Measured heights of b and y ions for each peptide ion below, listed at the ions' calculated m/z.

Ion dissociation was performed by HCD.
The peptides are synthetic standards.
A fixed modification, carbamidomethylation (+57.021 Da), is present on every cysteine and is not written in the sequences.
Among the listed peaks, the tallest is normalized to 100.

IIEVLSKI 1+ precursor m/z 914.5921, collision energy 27
BEGIN PEAKS
801.508		13 [y7]
783.497		18 [b7]
688.424		11 [y6]
655.403		25 [b6]
568.370		42 [b5]
559.381		22 [y5]
460.313		38 [y4]
455.286		100 [b4]
356.218		70 [b3]
347.229		19 [y3]
260.197		16 [y2]
227.175		17 [b2]
END PEAKS

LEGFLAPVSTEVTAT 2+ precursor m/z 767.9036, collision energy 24
BEGIN PEAKS
1415.742		1 [b14]
1344.705		7 [b13]
1243.657		18 [b12]
1144.589		19 [b11]
1088.583		2 [y11]
1015.546		3 [b10]
975.499		9 [y10]
914.498		4 [b9]
904.462		56 [y9]
827.466		15 [b8]
728.398		3 [b7]
708.341		5 [y7]
631.345		100 [b6]
621.309		3 [y6]
560.308		28 [b5]
520.261		2 [y5]
447.224		30 [b4]
391.219		4 [y4]
300.155		13 [b3]
292.150		16 [y3]
243.134		22 [b2]
191.103		24 [y2]
120.066		8 [y1]
END PEAKS

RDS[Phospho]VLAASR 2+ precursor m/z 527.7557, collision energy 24
BEGIN PEAKS
793.360		23 [b7]
783.376		65 [y7]
722.323		32 [b6]
651.286		30 [b5]
616.378		100 [y6]
517.309		42 [y5]
439.134		25 [b3]
404.225		42 [y4]
333.188		25 [y3]
272.135		82 [b2]
262.151		15 [y2]
175.119		18 [y1]
END PEAKS

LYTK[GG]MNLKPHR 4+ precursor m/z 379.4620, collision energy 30
BEGIN PEAKS
895.493		9 [y7]
764.453		8 [y6]
650.410		6 [y5]
620.340		6 [b4]
619.843		7 [y9^2+]
602.331		2 [b9^2+]
569.319		9 [y8^2+]
537.326		14 [y4]
467.919		2 [y10^3+]
448.250		21 [y7^2+]
413.564		3 [y9^3+]
409.231		100 [y3]
382.730		7 [y6^2+]
325.708		2 [y5^2+]
312.178		5 [y2]
277.155		5 [b2]
269.166		4 [y4^2+]
205.119		9 [y3^2+]
175.119		19 [y1]
137.082		6 [y3^3+]
END PEAKS

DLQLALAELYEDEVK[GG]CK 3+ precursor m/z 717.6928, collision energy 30
BEGIN PEAKS
1426.652		22 [y10]
1297.609		46 [y9]
1184.525		100 [y8]
1021.462		99 [y7]
892.419		75 [y6]
854.462		32 [b8]
841.409		32 [y13^2+]
805.890		36 [y12^2+]
777.392		38 [y5]
654.382		35 [b6]
649.308		28 [y9^2+]
648.350		33 [y4]
592.766		28 [y8^2+]
549.281		70 [y3]
541.298		44 [b5]
357.177		92 [b3]
307.143		54 [y2]
229.118		73 [b2]
147.113		33 [y1]
END PEAKS

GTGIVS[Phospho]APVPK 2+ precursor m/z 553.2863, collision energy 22
BEGIN PEAKS
947.496		47 [y9]
890.475		9 [y8]
862.407		24 [b9]
777.391		94 [y7]
678.322		77 [y6]
524.776		17 [y10^2+]
511.324		11 [y5]
474.252		30 [y9^2+]
445.741		11 [y8^2+]
440.287		21 [y4]
428.250		28 [b5]
389.199		15 [y7^2+]
343.234		3 [y3]
329.182		70 [b4]
244.166		100 [y2]
216.098		5 [b3]
159.076		26 [b2]
147.113		15 [y1]
END PEAKS